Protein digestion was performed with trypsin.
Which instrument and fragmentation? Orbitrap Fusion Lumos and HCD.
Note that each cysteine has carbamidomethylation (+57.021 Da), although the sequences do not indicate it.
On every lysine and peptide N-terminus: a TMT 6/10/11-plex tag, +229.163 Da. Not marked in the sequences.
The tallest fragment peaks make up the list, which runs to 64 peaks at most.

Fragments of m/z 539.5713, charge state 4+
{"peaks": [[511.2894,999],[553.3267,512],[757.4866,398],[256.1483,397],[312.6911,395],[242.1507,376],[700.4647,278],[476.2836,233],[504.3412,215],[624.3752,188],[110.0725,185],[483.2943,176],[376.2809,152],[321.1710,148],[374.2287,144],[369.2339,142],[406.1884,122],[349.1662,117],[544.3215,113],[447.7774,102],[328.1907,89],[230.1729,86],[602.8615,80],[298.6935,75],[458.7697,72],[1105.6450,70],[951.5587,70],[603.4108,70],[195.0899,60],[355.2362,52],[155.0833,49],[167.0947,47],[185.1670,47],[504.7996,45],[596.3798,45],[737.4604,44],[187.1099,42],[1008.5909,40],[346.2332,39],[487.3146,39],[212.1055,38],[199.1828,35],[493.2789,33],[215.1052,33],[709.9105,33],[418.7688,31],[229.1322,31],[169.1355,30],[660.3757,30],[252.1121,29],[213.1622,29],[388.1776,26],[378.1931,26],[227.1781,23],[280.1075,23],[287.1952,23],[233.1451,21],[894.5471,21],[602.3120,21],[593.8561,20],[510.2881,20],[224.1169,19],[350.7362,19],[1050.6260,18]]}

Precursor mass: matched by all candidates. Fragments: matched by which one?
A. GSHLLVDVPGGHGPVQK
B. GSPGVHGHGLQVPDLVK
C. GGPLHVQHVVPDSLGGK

Result: A, GSHLLVDVPGGHGPVQK.

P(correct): 0.99
Peaks accounted for:
110.0725,H immonium
155.0833,internal-PG
167.0947,internal-GH-CO
185.1670,internal-LV-CO
187.1099,internal-VD-CO
195.0899,internal-GH
199.1828,internal-LL-CO
212.1055,internal-PGG
213.1622,internal-LV
215.1052,internal-VD
227.1781,internal-LL
230.1729,tag ion
252.1121,internal-GGH
256.1483,b3++
287.1952,b1
312.6911,b4++
328.1907,internal-LVD
346.2332,a2
349.1662,internal-PGGH
350.7362,y4++
369.2339,b5++
374.2287,b2
376.2809,y1
406.1884,internal-PGGHG
418.7688,b6++
447.7774,y6++
476.2836,b7++
483.2943,a3
487.3146,y2-NH3
493.2789,b3-H2O
504.3412,y2
504.7996,y8++
511.2894,b3
553.3267,y9++
593.8561,b10-H2O++
596.3798,a4
602.8615,y10++
603.4108,y3
624.3752,b4
660.3757,y11++
700.4647,y4
709.9105,y12++
737.4604,b5
757.4866,y5
894.5471,y6
951.5587,b7
1008.5909,y8
1050.6260,b8
1105.6450,y9